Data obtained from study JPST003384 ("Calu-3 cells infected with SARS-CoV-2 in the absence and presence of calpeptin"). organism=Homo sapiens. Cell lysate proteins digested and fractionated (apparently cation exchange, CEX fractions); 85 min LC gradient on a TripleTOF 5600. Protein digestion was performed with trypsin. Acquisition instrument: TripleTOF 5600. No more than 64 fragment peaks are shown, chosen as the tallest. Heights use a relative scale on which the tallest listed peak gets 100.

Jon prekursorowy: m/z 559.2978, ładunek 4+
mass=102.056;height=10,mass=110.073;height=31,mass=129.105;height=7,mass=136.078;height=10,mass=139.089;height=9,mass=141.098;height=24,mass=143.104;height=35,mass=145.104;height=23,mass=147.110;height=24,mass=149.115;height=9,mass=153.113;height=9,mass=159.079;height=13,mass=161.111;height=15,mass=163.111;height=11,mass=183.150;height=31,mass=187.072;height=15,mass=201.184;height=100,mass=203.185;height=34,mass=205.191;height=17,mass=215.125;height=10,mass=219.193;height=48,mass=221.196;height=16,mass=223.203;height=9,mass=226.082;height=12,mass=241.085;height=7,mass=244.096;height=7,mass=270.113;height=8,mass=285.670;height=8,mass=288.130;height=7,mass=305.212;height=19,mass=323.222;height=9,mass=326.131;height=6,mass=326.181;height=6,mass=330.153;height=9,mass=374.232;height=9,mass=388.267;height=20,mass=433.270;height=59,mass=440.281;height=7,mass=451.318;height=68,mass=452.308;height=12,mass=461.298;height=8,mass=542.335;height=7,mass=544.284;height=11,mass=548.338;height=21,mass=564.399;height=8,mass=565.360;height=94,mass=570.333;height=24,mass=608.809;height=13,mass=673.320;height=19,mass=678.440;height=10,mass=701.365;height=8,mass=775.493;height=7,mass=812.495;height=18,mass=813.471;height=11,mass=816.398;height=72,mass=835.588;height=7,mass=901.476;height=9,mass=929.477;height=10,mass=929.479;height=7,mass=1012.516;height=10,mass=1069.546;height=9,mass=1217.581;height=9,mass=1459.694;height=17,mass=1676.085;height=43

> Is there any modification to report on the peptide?
Yes, it bears an iTRAQ 8-plex tag on the N-terminus and an iTRAQ 8-plex tag on K14.

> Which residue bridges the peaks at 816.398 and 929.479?
The separation is 113.081, consistent with leucine or isoleucine (L/I) at residue mass 113.084.

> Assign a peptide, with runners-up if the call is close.
[iTRAQ8plex]-QHMDITGEENPLNK[iTRAQ8plex]
Conf.: very strong
Also possible: -

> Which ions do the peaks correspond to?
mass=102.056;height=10 [imm. E],mass=110.073;height=31 [imm. H],mass=129.105;height=7 [unassigned],mass=136.078;height=10 [unassigned],mass=139.089;height=9 [unassigned],mass=141.098;height=24 [unassigned],mass=143.104;height=35 [unassigned],mass=145.104;height=23 [unassigned],mass=147.110;height=24 [unassigned],mass=149.115;height=9 [unassigned],mass=153.113;height=9 [unassigned],mass=159.079;height=13 [unassigned],mass=161.111;height=15 [unassigned],mass=163.111;height=11 [unassigned],mass=183.150;height=31 [unassigned],mass=187.072;height=15 [unassigned],mass=201.184;height=100 [unassigned],mass=203.185;height=34 [unassigned],mass=205.191;height=17 [unassigned],mass=215.125;height=10 [unassigned],mass=219.193;height=48 [unassigned],mass=221.196;height=16 [unassigned],mass=223.203;height=9 [unassigned],mass=226.082;height=12 [unassigned],mass=241.085;height=7 [unassigned],mass=244.096;height=7 [unassigned],mass=270.113;height=8 [unassigned],mass=285.670;height=8 [b2²⁺],mass=288.130;height=7 [unassigned],mass=305.212;height=19 [cleaved tag],mass=323.222;height=9 [unassigned],mass=326.131;height=6 [unassigned],mass=326.181;height=6 [unassigned],mass=330.153;height=9 [unassigned],mass=374.232;height=9 [unassigned],mass=388.267;height=20 [unassigned],mass=433.270;height=59 [b1],mass=440.281;height=7 [unassigned],mass=451.318;height=68 [y1],mass=452.308;height=12 [unassigned],mass=461.298;height=8 [unassigned],mass=542.335;height=7 [a2],mass=544.284;height=11 [b7²⁺],mass=548.338;height=21 [y2-NH3],mass=564.399;height=8 [unassigned],mass=565.360;height=94 [y2],mass=570.333;height=24 [b2],mass=608.809;height=13 [b8²⁺],mass=673.320;height=19 [b9²⁺],mass=678.440;height=10 [y3],mass=701.365;height=8 [b3],mass=775.493;height=7 [y4],mass=812.495;height=18 [unassigned],mass=813.471;height=11 [unassigned],mass=816.398;height=72 [b4],mass=835.588;height=7 [unassigned],mass=901.476;height=9 [unassigned],mass=929.477;height=10 [unassigned],mass=929.479;height=7 [b5],mass=1012.516;height=10 [b6-H2O],mass=1069.546;height=9 [b7-H2O],mass=1217.581;height=9 [unassigned],mass=1459.694;height=17 [b10],mass=1676.085;height=43 [unassigned]

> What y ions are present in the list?
y1, y2, y3 and y4.

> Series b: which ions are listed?
b1, b2, b3, b4, b5, b7, b8, b9 and b10.

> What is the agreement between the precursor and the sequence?
The deviation from the calculated m/z of 559.2978 is -0.1 ppm.